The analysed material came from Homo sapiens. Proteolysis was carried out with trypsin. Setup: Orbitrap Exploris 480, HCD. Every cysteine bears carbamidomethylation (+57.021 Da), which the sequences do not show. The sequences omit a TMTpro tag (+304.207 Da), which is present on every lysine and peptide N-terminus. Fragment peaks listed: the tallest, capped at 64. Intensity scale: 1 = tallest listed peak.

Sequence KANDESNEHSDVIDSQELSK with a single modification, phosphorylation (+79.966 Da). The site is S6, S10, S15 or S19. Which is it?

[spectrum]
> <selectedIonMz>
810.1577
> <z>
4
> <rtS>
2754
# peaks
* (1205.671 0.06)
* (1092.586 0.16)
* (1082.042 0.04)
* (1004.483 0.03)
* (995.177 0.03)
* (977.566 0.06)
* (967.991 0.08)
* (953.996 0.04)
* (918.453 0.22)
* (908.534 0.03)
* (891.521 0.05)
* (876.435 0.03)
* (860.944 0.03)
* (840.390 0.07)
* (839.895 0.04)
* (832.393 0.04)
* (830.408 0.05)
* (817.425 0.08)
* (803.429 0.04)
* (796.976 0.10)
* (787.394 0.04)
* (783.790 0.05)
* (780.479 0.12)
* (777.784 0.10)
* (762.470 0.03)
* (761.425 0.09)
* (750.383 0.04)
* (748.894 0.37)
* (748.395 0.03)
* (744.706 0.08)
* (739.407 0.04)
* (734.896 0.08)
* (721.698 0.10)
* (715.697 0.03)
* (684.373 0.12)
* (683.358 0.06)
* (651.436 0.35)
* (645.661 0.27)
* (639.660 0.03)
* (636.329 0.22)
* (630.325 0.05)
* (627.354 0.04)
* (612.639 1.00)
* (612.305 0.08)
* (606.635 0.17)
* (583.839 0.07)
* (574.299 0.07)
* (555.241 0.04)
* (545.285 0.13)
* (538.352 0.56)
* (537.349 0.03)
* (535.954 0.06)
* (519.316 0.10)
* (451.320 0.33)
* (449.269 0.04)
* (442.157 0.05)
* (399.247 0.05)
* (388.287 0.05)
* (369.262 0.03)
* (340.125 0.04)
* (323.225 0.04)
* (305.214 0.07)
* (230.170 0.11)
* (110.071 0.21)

Compatible with y2 at 538.352, y3 at 651.436 and y4 at 780.479: S15. Not compatible: S19. S15 accounts for b11+++ at 612.639, b12+++ at 645.661 and b11++ at 918.453, which S10 cannot do. Looking at b11+++ at 612.639, b12+++ at 645.661 and b8++ at 748.894, the match is with S15, not with S6. S15 is the site: KANDESNEHSDVIDS(+79.97)QELSK.

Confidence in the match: 99%
Interpreted peaks:
| m/z | ion |
|---|---|
| 612.639 | b11+++ |
| 538.352 | y2 |
| 748.894 | b8++ |
| 651.436 | y3 |
| 451.320 | y1 |
| 645.661 | b12+++ |
| 918.453 | b11++ |
| 110.071 | immonium H |
| 1092.586 | y7-H3PO4 |
| 545.285 | b9+++ |
| 684.373 | b7++ |
| 780.479 | y4 |
| 519.316 | b4++ |
| 721.698 | b14+++ |
| 817.425 | b9++ |
| 967.991 | b12++ |
| 574.299 | b10+++ |
| 305.214 | intact tag |
| 583.839 | b5++ |
| 1205.671 | y8-H3PO4 |
| 683.358 | b13+++ |
| 977.566 | y6-H3PO4 |
| 627.354 | b6++ |
| 1082.042 | b14++ |
| 340.125 | internal HSD |
| 369.262 | b1++ |
| 762.470 | y4-H2O |
| 908.534 | y5 |
| 860.944 | b10++ |